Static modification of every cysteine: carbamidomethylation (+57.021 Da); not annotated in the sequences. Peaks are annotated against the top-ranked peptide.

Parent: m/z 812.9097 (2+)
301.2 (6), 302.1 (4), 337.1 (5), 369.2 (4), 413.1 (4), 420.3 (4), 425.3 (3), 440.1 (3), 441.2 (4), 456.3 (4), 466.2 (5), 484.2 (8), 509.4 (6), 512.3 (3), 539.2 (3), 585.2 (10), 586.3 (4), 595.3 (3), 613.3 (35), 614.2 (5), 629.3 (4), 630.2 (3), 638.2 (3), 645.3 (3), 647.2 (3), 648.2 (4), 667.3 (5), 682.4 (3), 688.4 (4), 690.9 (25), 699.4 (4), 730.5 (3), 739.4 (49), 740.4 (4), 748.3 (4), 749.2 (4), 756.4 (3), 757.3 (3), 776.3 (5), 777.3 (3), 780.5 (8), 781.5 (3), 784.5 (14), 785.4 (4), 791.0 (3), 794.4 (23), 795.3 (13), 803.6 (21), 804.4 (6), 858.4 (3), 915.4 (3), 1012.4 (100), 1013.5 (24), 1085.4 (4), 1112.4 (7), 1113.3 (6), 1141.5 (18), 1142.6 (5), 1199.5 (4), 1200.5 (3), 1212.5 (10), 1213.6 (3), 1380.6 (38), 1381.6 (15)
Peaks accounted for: 456.3 a5, 466.2 b5-18, 484.2 b5, 585.2 a6, 595.3 b6-18, 613.3 b6, 614.2 b6 iso1, 682.4 a7, 688.4 y6, 690.9 y14^2, 739.4 y15^2, 749.2 b8-18, 784.5 y7-17, 785.4 y7-17 iso1, 803.6 parent-18^2, 858.4 y8, 915.4 y9, 1012.4 y10, 1013.5 y10 iso1, 1141.5 y11, 1142.6 y11 iso1, 1212.5 y12, 1213.6 y12 iso1, 1380.6 y14, 1381.6 y14 iso1
Call: FPPAAEPGGLQEQAGR
Probability: 0.99
Molecular formula: C71H109N21O23; Explained intensity: 69%; Backbone bonds with an ion: 8 of 15

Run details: Conditions of this sample: run type: standard; material: synthetic tryptic peptide pool. How were the spectra acquired? On Orbitrap Fusion ETD, using CID. Fragment m/z values are accurate only to about 0.5. These are synthetic peptides, not a digest.